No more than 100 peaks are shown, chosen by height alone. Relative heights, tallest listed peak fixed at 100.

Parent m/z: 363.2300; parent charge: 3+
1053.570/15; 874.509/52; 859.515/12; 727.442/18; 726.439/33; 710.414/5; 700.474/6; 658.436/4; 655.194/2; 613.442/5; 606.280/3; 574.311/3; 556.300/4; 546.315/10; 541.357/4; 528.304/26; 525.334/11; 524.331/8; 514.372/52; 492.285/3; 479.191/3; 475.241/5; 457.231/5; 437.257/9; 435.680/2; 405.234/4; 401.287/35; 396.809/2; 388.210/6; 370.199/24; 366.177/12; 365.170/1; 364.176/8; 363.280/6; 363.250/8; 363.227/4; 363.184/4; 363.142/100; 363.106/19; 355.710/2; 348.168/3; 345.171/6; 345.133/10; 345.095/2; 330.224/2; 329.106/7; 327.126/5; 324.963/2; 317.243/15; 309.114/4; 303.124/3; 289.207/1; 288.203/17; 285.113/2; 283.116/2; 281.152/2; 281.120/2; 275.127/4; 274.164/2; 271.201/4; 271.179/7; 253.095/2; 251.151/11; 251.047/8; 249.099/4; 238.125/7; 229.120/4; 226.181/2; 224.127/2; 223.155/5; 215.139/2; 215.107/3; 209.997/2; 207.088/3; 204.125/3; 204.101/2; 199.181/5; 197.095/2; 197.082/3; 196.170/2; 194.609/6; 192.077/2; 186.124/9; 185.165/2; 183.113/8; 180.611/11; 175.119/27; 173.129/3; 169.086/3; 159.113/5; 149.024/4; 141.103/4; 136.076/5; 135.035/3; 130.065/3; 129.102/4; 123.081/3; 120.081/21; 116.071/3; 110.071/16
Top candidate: HIHSVIILR (confidence 99%)
Theoretical neutral mass: 1086.6662 Da; Precursor mass error: +1.8 ppm; Share of listed intensity explained: 30%; Bonds covered: 7 of 8; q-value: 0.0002; Protein match: Lys-63-specific deubiquitinase BRCC36 (BRCC3, P46736); Protein positions: 73-81; Protein's organism: Homo sapiens; Neutral mass: 1086.668 Da; Residues whose order the peaks leave open: H1-I2
Annotated peaks: 110.071 = immonium H, 175.119 = y1, 194.609 = b3^2, 223.155 = a2, 229.120 = b4-18^2, 238.125 = b4^2, 251.151 = b2, 271.179 = y2-17, 288.203 = y2, 289.207 = y2 iso1, 363.227 = precursor^3, 370.199 = b3-18, 388.210 = b3, 401.287 = y3, 457.231 = b4-18, 475.241 = b4, 514.372 = y4, 546.315 = a5, 556.300 = b5-18, 574.311 = b5, 613.442 = y5, 700.474 = y6

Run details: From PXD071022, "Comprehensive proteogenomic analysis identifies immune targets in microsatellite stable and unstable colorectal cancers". Taxonomy: Homo sapiens. Conditions of this sample: material: primary tumor tissue (colon); clinical group: colorectal adenocarcinoma; extract: HLA class I peptides (W6/32 immunoprecipitation). Prep note: protease digestion skipped. The instrument in this experiment was Orbitrap Ascend.